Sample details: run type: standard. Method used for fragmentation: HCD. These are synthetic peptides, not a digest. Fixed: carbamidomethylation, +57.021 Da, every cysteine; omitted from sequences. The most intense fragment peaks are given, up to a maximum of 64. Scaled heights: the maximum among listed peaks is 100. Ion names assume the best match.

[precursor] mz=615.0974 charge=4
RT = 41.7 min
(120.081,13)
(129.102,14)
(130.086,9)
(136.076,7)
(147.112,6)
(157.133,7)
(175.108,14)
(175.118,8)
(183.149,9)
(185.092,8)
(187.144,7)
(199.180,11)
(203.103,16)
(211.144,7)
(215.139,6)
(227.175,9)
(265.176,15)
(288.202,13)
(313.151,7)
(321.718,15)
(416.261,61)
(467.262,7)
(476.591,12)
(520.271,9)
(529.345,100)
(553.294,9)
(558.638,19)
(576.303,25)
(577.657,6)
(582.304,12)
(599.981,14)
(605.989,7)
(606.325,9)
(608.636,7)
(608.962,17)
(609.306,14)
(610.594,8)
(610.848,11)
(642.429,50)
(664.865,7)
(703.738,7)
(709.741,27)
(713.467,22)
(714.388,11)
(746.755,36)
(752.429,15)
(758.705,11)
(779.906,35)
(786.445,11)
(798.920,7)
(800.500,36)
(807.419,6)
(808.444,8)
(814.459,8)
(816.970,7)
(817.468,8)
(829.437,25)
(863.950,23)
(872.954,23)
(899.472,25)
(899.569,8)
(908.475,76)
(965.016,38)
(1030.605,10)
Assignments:
175.118	y1 +R
288.202	y2 +L
416.261	y3 +Q
529.345	y4 +L
265.176	y4^2+
642.429	y5 +L
321.718	y5^2+
713.467	y6 +A
800.500	y7 +S
899.569	y8 +V
1030.605	y9 +M
709.741	y19^3+
752.429	y20^3+ +Q
203.103	b2 +TT
714.388	b13^2+
476.591	b13^3+
779.906	b14^2+ +M
520.271	b14^3+
829.437	b15^2+ +V
553.294	b15^3+
872.954	b16^2+ +S
582.304	b16^3+
908.475	b17^2+ +A
605.989	b17^3+
965.016	b18^2+ +L
786.445	y14-H2O^2+
185.092	b2-H2O
313.151	b3-H2O
863.950	b16-H2O^2+
899.472	b17-H2O^2+
175.108	a2
610.594	p-H2O^4+
183.149	int PL-CO
199.180	int LL-CO
211.144	int PL
227.175	int LL
606.325	b17^3+ M+1
610.848	p-H2O^4+ M+1
Call: TTQPSPKKPDHPLMVSALLQLR
Chance of being right: 0.99
Molecular formula: C109H185N31O31S
Theoretical neutral mass: 2456.3573 Da
Precursor mass error: +1.3 ppm
Observed mass: 2456.360 Da
Residues the ladder does not order: P4-L13